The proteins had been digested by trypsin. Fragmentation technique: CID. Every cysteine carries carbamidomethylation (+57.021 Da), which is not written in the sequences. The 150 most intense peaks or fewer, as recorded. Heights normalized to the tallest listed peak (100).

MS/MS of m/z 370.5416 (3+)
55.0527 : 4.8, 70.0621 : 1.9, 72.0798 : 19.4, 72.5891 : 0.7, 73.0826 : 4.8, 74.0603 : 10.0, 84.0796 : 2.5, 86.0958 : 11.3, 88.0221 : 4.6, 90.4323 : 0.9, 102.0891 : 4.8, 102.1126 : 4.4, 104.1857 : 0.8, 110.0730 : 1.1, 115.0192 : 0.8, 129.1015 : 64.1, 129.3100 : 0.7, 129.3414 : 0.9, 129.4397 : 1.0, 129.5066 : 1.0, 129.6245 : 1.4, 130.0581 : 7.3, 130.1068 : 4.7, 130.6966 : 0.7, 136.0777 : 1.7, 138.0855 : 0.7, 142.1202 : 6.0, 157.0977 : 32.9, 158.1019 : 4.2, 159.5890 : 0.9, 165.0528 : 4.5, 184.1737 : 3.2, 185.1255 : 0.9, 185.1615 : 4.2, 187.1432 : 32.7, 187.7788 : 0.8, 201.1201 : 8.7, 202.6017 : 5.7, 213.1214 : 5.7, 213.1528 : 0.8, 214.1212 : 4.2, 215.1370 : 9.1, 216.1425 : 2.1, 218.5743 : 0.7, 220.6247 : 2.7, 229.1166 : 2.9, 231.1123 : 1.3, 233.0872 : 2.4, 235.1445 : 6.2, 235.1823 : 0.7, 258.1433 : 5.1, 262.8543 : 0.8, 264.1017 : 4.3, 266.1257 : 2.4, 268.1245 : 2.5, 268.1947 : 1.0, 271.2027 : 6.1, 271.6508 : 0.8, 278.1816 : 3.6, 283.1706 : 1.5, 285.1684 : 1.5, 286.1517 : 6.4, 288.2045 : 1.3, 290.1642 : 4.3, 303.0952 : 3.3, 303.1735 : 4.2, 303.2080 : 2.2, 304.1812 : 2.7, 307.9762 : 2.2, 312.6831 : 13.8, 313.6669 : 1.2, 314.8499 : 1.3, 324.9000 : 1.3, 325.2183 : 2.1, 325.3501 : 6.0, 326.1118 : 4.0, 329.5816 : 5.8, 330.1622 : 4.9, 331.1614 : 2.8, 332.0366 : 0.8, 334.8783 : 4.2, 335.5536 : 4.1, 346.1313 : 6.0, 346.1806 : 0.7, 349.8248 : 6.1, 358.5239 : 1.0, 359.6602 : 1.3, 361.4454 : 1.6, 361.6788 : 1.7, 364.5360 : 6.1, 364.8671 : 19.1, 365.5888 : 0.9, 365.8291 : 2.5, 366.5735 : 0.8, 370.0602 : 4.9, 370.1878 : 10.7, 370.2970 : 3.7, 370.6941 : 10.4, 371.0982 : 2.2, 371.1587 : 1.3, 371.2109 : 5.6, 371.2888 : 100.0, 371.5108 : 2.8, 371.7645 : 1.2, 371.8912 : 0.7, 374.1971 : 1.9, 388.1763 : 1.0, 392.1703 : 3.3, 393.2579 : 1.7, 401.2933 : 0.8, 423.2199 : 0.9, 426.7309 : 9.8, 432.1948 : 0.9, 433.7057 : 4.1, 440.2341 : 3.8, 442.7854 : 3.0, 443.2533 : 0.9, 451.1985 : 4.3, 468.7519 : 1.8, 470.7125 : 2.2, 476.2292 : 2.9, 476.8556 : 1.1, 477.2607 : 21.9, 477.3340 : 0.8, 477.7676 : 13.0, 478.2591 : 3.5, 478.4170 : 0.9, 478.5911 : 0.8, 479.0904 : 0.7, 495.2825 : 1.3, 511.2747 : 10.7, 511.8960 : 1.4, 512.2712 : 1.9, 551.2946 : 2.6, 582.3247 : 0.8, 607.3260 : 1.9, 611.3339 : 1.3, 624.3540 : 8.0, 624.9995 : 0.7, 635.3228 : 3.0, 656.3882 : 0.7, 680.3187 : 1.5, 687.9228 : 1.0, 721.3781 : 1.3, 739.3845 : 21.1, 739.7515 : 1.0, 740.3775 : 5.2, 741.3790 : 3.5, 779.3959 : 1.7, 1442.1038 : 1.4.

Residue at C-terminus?
R, arginine.

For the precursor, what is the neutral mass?
The neutral mass is 1108.603 Da, from (m/z − 1.00728) × 3.

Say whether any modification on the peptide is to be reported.
No modifications to list.

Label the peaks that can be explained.
y2 +QR: 303.1735
y3 +H: 440.2341
y3^2: 220.6247
y4 +A: 511.2747
y5 +I: 624.3540
y5^2: 312.6831
y6 +D: 739.3845
y7^2 +I: 426.7309
y8^2 +T: 477.2607
b2 +GV: 157.0977
b3 +T: 258.1433
y2-H2O: 285.1684
y2-NH3: 286.1517
y5-NH3: 607.3260
y6-H2O: 721.3781
y6-NH3^2: 361.6788
y8-NH3^2: 468.7519
a2: 129.1015
p-H2O^3: 364.5360
p-NH3^3: 364.8671
internal TI-CO: 187.1432
internal TI: 215.1370
internal ID: 229.1166
internal HQ: 266.1257
imm V: 72.0798
imm T: 74.0603
imm L/I: 86.0958
imm H: 110.0730
b2 isotope: 158.1019
internal TI isotope: 216.1425

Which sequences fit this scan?
1. GVTIDIAHQR: 0.99

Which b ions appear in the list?
b2 and b3.